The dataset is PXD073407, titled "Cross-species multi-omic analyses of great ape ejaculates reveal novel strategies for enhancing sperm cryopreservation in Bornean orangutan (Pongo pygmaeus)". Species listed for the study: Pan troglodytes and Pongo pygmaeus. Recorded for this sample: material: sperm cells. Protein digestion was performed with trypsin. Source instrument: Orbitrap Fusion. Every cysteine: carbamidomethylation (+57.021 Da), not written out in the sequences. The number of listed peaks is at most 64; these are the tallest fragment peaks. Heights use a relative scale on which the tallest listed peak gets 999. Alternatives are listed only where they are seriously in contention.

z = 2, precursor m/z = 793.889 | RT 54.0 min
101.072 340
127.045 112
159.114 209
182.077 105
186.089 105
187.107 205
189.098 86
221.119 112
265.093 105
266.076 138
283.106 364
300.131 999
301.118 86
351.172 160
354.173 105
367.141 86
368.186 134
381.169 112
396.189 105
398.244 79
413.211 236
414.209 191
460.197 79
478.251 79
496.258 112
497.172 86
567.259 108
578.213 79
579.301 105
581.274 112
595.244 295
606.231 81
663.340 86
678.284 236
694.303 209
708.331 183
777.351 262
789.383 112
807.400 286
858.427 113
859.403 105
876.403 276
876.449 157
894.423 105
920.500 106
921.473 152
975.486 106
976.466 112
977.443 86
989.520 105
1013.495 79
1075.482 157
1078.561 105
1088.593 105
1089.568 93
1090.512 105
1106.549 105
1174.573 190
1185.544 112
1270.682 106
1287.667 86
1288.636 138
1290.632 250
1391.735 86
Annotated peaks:
- 368.186: y3 +SVY
- 1174.573: y10
- 1287.667: y11 +L
- 300.131: b3 +NGQ
- 413.211: b4 +L
- 283.106: b3-NH3
- 396.189: b4-NH3
- 1288.636: b12-H2O
- 398.244: int(GQLV)
- 101.072: Q immonium
Call: NGQLVVDNHEISVY (possible, 60%)
Precursor neutral mass: 1585.763 Da